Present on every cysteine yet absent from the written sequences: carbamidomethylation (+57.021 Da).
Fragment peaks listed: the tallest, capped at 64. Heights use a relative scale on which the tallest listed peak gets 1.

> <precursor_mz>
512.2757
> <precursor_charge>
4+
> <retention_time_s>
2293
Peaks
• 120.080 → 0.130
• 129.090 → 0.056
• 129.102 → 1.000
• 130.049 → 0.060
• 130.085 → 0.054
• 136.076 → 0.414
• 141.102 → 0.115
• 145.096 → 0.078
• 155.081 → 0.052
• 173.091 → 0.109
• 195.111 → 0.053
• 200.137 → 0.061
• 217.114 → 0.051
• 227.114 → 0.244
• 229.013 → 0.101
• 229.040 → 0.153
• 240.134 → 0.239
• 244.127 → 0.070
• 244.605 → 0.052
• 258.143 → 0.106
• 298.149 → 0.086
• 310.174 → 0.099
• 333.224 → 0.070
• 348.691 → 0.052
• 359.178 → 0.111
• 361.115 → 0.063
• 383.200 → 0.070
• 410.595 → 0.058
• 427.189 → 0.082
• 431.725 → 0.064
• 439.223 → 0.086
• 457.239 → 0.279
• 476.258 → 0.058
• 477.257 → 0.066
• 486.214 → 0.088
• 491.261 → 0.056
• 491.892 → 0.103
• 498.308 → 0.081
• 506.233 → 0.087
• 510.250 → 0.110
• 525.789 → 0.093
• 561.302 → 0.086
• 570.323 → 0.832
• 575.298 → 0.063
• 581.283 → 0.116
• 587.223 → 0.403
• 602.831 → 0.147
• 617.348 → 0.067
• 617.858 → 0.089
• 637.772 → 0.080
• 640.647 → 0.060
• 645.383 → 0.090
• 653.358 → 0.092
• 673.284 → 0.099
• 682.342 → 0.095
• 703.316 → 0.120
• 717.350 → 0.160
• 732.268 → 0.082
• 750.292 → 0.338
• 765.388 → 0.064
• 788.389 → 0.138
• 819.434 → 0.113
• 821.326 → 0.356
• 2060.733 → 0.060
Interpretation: KEPAKTQPAVATAATAAEKY 90%
PTMs: none
Calculated monoisotopic mass: 2045.0793 Da
Intensity explained: 18%
Bonds covered: 8 of 19
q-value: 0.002
Protein: Methyl-CpG-binding protein 2 (MECP2, P51608)
Neutral mass: 2045.074 Da
Order taken from the database: K1-E2, P3-A9, A11-A14, K19-Y20
Matched peaks:
136.076 Y immonium
240.134 b2-H2O
258.143 b2
310.174 y2
439.223 y3
476.258 b9(2+)
510.250 y4
525.789 b10(2+)
575.298 y12-NH3(2+)
581.283 y5
602.831 b12-H2O(2+)
682.342 y6
Probable co-eluting peptide: KAAADLM(+15.99)AYCEAHA [z=3] - b2 200.137, y2 227.114, y3 298.149, y4 427.189, b5 457.239, b6 570.323, y5 587.223, b8 788.389

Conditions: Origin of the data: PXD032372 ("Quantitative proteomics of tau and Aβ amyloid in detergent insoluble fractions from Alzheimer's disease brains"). organism=Homo sapiens. Sarkosyl-insoluble pellets from frontal cortex of Alzheimer's disease brains were analysed by quantitative proteomics to measure amyloid-beta and tau peptides and their modifications. All runs are from AD brains; there is no control group. Conditions of this sample: material: frontal cortex; clinical group: Alzheimer's disease. Protein digestion was performed with Lys-N. Instrument and fragmentation method: Orbitrap Eclipse, HCD.